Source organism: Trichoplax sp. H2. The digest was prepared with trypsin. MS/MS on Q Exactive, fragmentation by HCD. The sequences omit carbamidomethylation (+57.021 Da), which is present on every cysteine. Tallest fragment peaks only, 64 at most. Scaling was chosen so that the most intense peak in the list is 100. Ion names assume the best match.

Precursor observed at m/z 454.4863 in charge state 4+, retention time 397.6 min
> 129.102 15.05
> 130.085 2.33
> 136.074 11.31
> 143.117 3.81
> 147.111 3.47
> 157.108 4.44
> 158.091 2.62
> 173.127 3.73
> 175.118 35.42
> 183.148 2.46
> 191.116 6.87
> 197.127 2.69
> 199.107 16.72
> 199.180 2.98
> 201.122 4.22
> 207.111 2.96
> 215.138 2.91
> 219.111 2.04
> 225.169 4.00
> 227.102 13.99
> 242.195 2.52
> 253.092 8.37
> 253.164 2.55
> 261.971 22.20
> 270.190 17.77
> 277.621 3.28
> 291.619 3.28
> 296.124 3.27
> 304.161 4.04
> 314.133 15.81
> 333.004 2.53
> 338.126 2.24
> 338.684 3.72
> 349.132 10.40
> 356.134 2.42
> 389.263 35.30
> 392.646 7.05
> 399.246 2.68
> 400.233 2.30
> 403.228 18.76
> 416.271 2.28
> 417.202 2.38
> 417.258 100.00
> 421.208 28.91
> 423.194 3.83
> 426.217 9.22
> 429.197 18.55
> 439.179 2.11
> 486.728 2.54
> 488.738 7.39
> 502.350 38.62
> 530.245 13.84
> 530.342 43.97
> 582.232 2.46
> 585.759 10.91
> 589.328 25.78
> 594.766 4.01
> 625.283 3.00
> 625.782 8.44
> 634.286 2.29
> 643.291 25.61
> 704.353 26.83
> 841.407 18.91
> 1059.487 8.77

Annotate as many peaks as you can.
157.108 y1-H2O; 158.091 y1-NH3; 175.118 y1; 199.107 int(PE-CO); 227.102 int(PE); 242.195 a2; 253.092 int(HD); 253.164 b2-NH3; 270.190 b2; 296.124 int(PES-H2O); 304.161 y2; 314.133 int(PES); 338.126 int(SMH-H2O); 356.134 int(SMH); 389.263 a3; 399.246 b3-H2O; 400.233 b3-NH3; 403.228 y3; 417.258 b3; 421.208 y7++; 429.197 y11+++; 486.728 y8++; 502.350 a4; 530.245 y9++; 530.342 b4; 582.232 int(PESMH); 585.759 y10-H2O++; 589.328 y5; 594.766 y10++; 634.286 y11-H2O++; 643.291 y11++; 704.353 y6; 841.407 y7; 1059.487 y9

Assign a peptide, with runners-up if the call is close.
RLFLPESMHDSVVER (confident, 99%)

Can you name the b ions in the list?
b2, b3 and b4.

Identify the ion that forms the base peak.
Peak m/z 417.258 -> b3: the first 3 residues (RLF), charge 1+.

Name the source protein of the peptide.
aldehyde dehydrogenase (NAD(+)) (TRIADDRAFT_35608, B3RRD4, Trichoplax adhaerens), residues 304 to 318.

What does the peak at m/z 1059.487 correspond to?
Peak at m/z 1059.487, assigned y9: the last 9 residues (SMHDSVVER), charge 1+.